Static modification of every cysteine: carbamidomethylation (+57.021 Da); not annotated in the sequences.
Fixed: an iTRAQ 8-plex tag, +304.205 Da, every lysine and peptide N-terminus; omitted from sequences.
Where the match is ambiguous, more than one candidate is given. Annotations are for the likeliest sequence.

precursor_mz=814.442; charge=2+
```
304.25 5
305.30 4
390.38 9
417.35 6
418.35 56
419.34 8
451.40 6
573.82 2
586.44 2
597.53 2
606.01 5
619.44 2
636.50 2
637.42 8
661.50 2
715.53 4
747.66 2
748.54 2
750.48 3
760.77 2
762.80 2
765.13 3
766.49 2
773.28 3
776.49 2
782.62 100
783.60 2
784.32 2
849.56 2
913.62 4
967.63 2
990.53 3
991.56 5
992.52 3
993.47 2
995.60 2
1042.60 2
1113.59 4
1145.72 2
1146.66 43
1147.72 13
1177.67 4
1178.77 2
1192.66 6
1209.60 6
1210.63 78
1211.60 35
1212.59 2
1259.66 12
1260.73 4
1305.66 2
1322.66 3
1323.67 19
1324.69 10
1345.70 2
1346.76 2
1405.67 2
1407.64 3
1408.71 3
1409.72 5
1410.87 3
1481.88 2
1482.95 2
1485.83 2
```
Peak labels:
y1 +K	451.40
y3 +GE	637.42
y5 +M(+15.99)E	913.62
y7 +AE	1113.59
y8 +P	1210.63
y8++	606.01
b1 +L	418.35
b3 +PA	586.44
b4 +E	715.53
b6 +M(+15.99)E	991.56
b8 +GE	1177.67
y3-H2O	619.44
y8-H2O	1192.66
a1	390.38
b1 13C	419.34
b6 13C	992.52
b8 13C	1178.77
y8 13C	1211.60
ID: LPAEM(+15.99)EGEK (99%)
Modified residues: oxidation on M5
Formula: C56[13C]14H118N16[15N]2O23S
Matched intensity: 44%
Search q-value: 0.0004
From protein: Probable tRNA(His) guanylyltransferase (Thg1l, Q5M965)
Neutral mass: 1626.869 Da
Stretches of unproven order: M5-E6, G7-E8

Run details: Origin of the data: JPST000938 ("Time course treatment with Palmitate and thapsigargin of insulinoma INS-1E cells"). The sample was prepared from Rattus rattus. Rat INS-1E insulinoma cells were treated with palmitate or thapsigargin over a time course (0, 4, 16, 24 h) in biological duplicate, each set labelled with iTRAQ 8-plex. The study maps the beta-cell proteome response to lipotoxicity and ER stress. Recorded for this sample: material: INS-1E insulinoma cells; strain: INS-1E. Proteins were proteolysed with trypsin. The spectra come from LTQ Orbitrap Velos, and fragmentation was by CID. The fragment scans are low resolution (about ±0.5 m/z).